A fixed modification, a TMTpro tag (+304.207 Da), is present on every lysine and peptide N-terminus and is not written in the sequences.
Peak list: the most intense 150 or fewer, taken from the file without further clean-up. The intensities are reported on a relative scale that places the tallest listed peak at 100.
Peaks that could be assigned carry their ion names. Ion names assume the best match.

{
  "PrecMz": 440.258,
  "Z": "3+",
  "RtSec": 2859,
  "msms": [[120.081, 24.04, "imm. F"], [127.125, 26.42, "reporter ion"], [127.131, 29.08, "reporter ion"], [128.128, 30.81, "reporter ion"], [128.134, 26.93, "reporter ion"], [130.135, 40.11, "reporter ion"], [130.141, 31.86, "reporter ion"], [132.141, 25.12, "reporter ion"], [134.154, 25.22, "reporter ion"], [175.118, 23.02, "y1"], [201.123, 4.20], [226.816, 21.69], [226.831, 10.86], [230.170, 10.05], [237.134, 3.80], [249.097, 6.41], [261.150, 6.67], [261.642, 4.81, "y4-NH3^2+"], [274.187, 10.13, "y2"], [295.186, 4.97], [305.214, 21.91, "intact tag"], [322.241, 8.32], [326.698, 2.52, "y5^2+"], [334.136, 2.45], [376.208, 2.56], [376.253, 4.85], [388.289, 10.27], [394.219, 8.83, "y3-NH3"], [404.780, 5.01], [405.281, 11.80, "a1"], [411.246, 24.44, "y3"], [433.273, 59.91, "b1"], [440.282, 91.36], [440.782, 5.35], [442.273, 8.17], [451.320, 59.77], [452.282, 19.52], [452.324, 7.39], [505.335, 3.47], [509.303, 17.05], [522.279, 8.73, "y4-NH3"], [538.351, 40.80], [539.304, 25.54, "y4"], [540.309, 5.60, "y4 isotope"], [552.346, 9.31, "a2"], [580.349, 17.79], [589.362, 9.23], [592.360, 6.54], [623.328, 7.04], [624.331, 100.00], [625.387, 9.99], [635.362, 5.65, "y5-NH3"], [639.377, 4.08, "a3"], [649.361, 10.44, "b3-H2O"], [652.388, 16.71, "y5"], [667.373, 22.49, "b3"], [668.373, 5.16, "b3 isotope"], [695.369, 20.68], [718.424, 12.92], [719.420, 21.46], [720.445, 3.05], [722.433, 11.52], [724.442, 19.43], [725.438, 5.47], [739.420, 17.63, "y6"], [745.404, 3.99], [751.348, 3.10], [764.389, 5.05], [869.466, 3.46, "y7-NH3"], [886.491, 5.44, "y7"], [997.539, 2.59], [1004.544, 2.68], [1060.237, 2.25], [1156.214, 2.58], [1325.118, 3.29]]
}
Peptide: QFSLQHVR
Chance of being right: 99%
Other candidates: n/a
Chemical formula: C53[13C]7H96N16[15N]2O15
Calculated mass: 1317.7478 Da
Matched intensity: 48%
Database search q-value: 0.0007
Residues whose order the peaks leave open: none

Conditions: Digestion enzyme: trypsin. Spectrometer: Orbitrap Fusion Lumos.